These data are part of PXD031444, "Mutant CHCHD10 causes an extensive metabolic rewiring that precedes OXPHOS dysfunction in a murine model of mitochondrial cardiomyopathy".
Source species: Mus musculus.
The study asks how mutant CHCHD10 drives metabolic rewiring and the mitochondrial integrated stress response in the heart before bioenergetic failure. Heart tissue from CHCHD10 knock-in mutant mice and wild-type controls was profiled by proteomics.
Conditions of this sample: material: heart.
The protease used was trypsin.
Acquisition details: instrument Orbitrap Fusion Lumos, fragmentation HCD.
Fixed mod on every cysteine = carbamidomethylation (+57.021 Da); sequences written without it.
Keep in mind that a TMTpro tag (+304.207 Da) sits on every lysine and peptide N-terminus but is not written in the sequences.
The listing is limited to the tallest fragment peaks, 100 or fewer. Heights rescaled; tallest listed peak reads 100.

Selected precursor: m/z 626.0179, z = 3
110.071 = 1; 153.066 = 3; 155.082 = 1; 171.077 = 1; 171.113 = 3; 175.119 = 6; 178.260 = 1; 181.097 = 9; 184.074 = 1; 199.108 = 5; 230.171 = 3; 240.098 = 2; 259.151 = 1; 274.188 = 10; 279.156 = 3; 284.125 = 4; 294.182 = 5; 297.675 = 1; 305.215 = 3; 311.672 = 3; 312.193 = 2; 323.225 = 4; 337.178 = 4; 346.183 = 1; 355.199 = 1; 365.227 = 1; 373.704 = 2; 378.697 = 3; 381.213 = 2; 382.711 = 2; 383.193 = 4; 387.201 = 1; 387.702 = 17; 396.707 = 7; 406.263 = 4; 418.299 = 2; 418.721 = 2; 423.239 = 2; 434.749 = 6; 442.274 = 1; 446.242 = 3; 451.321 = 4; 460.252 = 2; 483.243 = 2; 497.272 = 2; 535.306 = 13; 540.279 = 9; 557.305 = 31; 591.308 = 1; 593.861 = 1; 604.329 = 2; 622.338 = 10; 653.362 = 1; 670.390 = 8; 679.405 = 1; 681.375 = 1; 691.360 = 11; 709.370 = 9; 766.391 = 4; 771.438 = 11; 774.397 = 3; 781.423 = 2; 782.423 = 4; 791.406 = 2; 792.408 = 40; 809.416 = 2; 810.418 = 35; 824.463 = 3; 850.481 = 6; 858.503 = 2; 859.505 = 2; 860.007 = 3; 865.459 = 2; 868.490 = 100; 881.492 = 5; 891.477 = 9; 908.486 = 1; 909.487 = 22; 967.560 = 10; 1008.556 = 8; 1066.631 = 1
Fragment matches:
mz,ion
155.082,int PG
171.113,int PT-CO
175.119,y1
181.097,int PT-H2O
199.108,int PT
274.188,y2
279.156,y5++
284.125,int PGE
294.182,int PTL-H2O
305.215,cleaved tag
312.193,int PTL
383.193,int PGEV
406.263,b1
434.749,y8++
460.252,y4
535.306,b2
540.279,y5-NH3
557.305,y5
604.329,b3-H2O
622.338,b3
653.362,y6-NH3
670.390,y6
681.375,a4
691.360,b4-H2O
709.370,b4
771.438,y7
782.423,a5
792.408,b5-H2O
810.418,b5
850.481,y8-H2O
868.490,y8
881.492,a6
891.477,b6-H2O
909.487,b6
967.560,y9
1008.556,b7
1066.631,y10
Candidate sequences:
1. TESSTVVPTLPGEVR (99%)
Modified residues: only the fixed ones | Elemental formula: C75[13C]7H139N19[15N]2O28 | Theoretical neutral mass: 1875.0274 Da | Precursor error: +2.4 ppm | Bond coverage: 13 of 14 | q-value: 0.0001 | Source protein: Ceruloplasmin (Cp, Q61147) | Protein's organism: Mus musculus